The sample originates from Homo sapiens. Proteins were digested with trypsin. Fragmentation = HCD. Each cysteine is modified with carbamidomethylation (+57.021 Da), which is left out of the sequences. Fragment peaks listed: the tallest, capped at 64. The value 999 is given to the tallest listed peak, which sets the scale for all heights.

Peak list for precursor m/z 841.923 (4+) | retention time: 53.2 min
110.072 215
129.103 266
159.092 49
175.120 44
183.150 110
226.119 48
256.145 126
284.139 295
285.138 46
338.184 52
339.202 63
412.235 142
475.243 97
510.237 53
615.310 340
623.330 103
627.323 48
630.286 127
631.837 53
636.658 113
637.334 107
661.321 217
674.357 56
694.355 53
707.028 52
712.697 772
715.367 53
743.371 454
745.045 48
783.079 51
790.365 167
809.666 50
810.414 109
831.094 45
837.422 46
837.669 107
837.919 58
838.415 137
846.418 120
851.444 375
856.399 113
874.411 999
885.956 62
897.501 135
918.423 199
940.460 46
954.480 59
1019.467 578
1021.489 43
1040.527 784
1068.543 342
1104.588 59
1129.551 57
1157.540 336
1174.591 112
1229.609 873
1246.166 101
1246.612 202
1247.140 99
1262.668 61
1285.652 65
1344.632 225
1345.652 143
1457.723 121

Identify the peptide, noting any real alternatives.
ERQESLMPWKPQLFHLDPITQEWHYR, probability 99%

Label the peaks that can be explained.
H immonium = 110.072, W immonium = 159.092, y(1) = 175.120, internal-PQ = 226.119, internal-PW-CO = 256.145, internal-PW = 284.139, y(2) = 338.184, internal-PQL = 339.202, internal-PWK = 412.235, y(3) = 475.243, y(7)^2+ = 510.237, y(9)^2+ = 615.310, internal-PQLFH = 623.330, b(5) = 630.286, b(15)^3+ = 636.658, y(4) = 661.321, b(16)^3+ = 674.357, b(17)^3+ = 712.697, b(6) = 743.371, b(18)^3+ = 745.045, y(5) = 790.365, y(25)^4+ = 809.666, y(19)^3+ = 831.094, p-H2O^4+ = 837.422, p-NH3^4+ = 837.669, p-NH3^4+ 13C = 837.919, a(7) = 846.418, b(7)-H2O = 856.399, b(7) = 874.411, b(14)^2+ = 885.956, y(6) = 918.423, b(15)^2+ = 954.480, y(7) = 1019.467, y(16)^2+ = 1040.527, b(17)^2+ = 1068.543, a(9) = 1129.551, b(9) = 1157.540, y(9) = 1229.609, b(10) = 1285.652, y(10) = 1344.632, y(11) = 1457.723